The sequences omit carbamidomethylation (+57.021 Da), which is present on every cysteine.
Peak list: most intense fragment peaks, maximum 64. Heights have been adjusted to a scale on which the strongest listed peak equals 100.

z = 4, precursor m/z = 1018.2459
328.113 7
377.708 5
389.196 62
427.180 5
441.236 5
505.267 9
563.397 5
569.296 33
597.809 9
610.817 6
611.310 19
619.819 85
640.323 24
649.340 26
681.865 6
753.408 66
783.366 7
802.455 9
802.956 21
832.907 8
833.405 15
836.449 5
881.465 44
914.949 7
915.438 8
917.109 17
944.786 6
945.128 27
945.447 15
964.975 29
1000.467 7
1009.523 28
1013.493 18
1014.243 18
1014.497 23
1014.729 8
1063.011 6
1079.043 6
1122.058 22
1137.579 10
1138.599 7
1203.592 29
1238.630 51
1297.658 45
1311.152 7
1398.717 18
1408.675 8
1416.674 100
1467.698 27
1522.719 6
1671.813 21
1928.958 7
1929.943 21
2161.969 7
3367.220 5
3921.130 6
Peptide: RMTPPGIQQQTPDDVYSQVGTVSADTPPPHHGLQTSVQ (90%)
PTMs: none
Molecular formula: C174H273N51O60S
Theoretical neutral mass: 4068.9600 Da
Mass error: -1.3 ppm
Bond coverage: 14 of 37
Protein match: POU domain, class 3, transcription factor 3 (POU3F3, P20264)
Location: 463-500
Observed mass: 4068.954 Da
Fragment assignments: internal PDD = 328.113; b3 = 389.196; internal PDDV = 427.180; b8^2+ = 441.236; b9^2+ = 505.267; b10^2+ = 569.296; b11-H2O^2+ = 610.817; b11-NH3^2+ = 611.310; b11^2+ = 619.819; b6 = 640.323; y12^2+ = 649.340; b7 = 753.408; b14^2+ = 783.366; b15^2+ = 832.907; b15^2+ iso1 = 833.405; b8 = 881.465; y27^3+ = 944.786; y19^2+ = 964.975; b9 = 1009.523; b19-NH3^2+ = 1063.011; y22^2+ = 1122.058; b10 = 1137.579; y23^2+ = 1203.592; b11 = 1238.630; y12 = 1297.658; y13 = 1398.717; y27^2+ = 1416.674; y29-NH3^2+ = 1522.719; y16 = 1671.813; y19 = 1928.958

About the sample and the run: organism=Homo sapiens. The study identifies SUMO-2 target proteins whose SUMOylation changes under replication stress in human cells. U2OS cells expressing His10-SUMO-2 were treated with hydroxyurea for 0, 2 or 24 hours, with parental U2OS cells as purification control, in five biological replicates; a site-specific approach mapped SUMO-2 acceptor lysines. Recorded for this sample: strain: U2OS; treatment: hydroxyurea; time: 24 h; extract: His10-SUMO-2 conjugate purification (denaturing). Acquired with HCD fragmentation.